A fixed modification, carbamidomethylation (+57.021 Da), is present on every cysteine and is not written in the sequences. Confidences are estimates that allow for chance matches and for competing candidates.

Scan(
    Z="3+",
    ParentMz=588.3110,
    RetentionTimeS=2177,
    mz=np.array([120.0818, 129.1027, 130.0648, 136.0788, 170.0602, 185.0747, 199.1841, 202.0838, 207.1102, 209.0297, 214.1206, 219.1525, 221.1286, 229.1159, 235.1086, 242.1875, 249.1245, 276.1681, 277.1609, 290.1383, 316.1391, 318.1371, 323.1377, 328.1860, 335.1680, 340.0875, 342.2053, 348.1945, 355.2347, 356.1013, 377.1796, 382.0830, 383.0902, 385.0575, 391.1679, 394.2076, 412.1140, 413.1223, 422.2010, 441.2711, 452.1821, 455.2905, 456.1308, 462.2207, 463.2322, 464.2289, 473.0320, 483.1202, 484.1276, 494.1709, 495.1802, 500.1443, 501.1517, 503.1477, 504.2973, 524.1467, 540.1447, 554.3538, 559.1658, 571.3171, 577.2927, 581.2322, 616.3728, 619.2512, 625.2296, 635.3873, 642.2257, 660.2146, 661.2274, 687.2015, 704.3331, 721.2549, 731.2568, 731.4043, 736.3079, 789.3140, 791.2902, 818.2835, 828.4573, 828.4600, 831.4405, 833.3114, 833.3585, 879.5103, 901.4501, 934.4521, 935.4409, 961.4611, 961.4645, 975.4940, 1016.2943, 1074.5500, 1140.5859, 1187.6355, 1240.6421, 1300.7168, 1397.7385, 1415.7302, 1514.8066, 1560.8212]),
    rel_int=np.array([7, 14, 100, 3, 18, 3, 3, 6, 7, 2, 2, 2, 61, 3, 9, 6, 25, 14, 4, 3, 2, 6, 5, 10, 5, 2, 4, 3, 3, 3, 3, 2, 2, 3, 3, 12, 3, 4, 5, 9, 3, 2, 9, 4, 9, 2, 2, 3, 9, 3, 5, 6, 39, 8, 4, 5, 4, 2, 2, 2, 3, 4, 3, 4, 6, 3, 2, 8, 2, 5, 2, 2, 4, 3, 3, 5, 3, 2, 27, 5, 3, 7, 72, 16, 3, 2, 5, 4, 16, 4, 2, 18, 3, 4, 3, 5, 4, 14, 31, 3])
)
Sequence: TFVDLILKPSEEDTR (confidence 0.99)
Monoisotopic mass: 1761.9149 Da
Precursor error: -2.1 ppm
Bond coverage: 10 of 14
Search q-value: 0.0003
Observed mass: 1761.911 Da
Stretches of unproven order: S10-D13, T14-R15
Assigned peaks: 120.08 (immonium F) | 221.13 (a2) | 249.12 (b2) | 276.17 (y2) | 316.14 (y5-H2O++) | 328.19 (int. VDL) | 342.21 (int. DLI) | 348.19 (b3) | 441.27 (int. VDLI) | 455.29 (int. DLIL) | 736.31 (y6) | 831.44 (y14++) | 833.36 (y7) | 961.46 (y8) | 1074.55 (y9) | 1187.64 (y10) | 1300.72 (y11) | 1397.74 (y12-H2O) | 1415.73 (y12) | 1514.81 (y13)

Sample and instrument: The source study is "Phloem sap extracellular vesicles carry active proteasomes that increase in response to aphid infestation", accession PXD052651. Sample: Cucumis melo var. momordica. Phloem sap EVs purified, processed by automated SP3 on carboxylate magnetic beads, trypsin digested; nanoLC C18 60 min gradient on TripleTOF 6600plus, data-dependent acquisition. Sample details: material: phloem sap extracellular vesicles. Protease: trypsin. The mass spectrometer was TripleTOF 5600.